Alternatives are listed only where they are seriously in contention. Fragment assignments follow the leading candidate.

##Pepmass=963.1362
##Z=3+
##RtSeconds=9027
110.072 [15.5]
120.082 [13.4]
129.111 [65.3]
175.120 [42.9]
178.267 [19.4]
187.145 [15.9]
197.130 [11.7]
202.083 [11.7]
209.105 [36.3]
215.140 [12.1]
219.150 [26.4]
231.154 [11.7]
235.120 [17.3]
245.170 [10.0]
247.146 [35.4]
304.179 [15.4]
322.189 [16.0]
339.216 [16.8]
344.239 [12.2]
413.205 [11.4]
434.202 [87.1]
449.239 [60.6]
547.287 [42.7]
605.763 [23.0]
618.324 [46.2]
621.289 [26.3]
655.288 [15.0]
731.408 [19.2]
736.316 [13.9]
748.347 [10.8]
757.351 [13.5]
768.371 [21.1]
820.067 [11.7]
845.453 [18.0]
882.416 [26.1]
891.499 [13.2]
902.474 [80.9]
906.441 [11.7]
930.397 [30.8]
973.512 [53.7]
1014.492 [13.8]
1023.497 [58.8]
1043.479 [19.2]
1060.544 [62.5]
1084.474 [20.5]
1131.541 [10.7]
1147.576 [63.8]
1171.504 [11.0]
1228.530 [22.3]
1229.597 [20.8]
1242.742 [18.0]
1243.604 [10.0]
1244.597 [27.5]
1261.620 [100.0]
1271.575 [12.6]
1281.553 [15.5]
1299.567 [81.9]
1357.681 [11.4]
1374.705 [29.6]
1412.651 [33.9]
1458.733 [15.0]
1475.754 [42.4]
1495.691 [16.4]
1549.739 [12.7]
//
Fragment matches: 1261.620 -> y13 | 434.202 -> y4 | 1299.567 -> b12 | 902.474 -> y9 | 1147.576 -> y12 | 1060.544 -> y11 | 973.512 -> y10 | 618.324 -> y6 | 175.120 -> y1 | 547.287 -> y5 | 1475.754 -> y15 | 209.105 -> b2 | 1412.651 -> b13 | 1374.705 -> y14 | 1244.597 -> y13-NH3 | 882.416 -> b7 | 605.763 -> b11-H2O++ | 1228.530 -> b11 | 768.371 -> b6 | 1084.474 -> b9 | 731.408 -> y7 | 845.453 -> y8 | 1495.691 -> b14-H2O | 322.189 -> b3 | 187.145 -> internal-IT-CO | 1281.553 -> b12-H2O | 110.072 -> immonium H | 304.179 -> b3-H2O | 1458.733 -> y15-NH3 | 655.288 -> b5 | 757.351 -> b14++ | 1271.575 -> a12 | 215.140 -> internal-IT | 202.083 -> internal-NS | 197.130 -> internal-IT-H2O | 1357.681 -> y14-NH3 | 1171.504 -> b10 | 748.347 -> b14-H2O++ | 1243.604 -> y13-H2O
Rank 1: HALW(diox)DLNSDSGAITLNSSAGNLAIGSDR (0.90)
Chemical formula: C120H191N37O46; Calculated monoisotopic mass: 2886.3744 Da; Error: +4.3 ppm; Bond coverage: 22 of 27; Precursor neutral mass: 2886.387 Da; Stretches of unproven order: H1-A2, W4-D5, S8-D9, G25-D27

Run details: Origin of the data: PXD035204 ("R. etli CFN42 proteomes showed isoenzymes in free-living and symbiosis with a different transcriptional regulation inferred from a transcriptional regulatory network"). Source organism: Rhizobium etli CFN 42. Digestion was done with trypsin. Fragmentation: HCD; instrument: LTQ.